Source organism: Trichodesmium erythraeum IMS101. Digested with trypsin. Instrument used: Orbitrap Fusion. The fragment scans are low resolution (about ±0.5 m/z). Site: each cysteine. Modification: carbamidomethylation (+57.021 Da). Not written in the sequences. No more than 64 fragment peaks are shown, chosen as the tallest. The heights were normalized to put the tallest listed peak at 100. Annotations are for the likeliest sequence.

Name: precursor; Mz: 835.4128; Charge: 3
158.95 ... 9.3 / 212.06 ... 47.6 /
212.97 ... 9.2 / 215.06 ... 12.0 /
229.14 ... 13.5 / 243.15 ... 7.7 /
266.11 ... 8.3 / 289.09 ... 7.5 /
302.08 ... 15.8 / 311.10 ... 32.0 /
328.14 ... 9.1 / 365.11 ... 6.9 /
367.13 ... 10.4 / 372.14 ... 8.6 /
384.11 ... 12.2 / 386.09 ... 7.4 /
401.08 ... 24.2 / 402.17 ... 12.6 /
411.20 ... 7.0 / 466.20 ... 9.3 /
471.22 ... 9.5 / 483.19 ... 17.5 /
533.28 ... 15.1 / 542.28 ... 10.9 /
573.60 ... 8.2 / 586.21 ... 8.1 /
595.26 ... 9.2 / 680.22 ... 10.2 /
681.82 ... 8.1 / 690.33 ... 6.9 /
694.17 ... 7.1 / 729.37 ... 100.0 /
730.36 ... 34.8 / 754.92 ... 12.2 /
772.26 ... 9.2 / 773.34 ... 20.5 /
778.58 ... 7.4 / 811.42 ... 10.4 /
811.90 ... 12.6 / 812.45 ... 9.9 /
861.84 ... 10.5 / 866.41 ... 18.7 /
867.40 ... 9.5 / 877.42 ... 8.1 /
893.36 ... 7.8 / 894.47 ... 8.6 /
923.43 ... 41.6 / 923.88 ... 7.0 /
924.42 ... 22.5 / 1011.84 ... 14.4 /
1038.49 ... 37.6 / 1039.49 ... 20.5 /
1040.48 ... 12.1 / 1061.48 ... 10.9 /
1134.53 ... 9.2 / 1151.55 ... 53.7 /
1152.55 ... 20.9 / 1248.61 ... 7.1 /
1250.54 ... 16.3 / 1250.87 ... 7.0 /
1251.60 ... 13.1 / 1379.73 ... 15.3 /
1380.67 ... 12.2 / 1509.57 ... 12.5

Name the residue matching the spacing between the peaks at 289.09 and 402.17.
For a gap of 113.08, the match is leucine or isoleucine (L/I), with residue mass 113.08.

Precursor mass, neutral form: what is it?
M = (m/z − 1.00728) × 3 = 2503.217 Da.

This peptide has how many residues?
Residues: 22.

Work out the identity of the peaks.
289.09	y2
402.17	y3
533.28	y4
729.37	y6
365.11	y6++
866.41	y7
923.43	y8
1038.49	y9
1151.55	y10
1250.54	y11
1379.73	y12
690.33	y12++
754.92	y13++
811.90	y14++
1011.84	y17++
1061.48	y18++
384.11	b4
483.19	b5
1134.53	y10-NH3
367.13	b4-NH3
466.20	b5-NH3
681.82	y12-NH3++ or y12-H2O++
158.95	imm(W)
730.36	y6 13C
867.40	y7 13C
1039.49	y9 13C
1152.55	y10 13C
1380.67	y12 13C

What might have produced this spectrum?
GDPNVWDVLEEVIDGHPVMLNR (prob. 99%)

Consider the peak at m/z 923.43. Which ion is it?
m/z 923.43 = y8; the last 8 residues (GHPVMLNR), charge 1+.

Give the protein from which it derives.
DNA-directed RNA polymerase subunit gamma (rpoC1, Q110H2), residues 410 to 431.

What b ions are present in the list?
b4 and b5.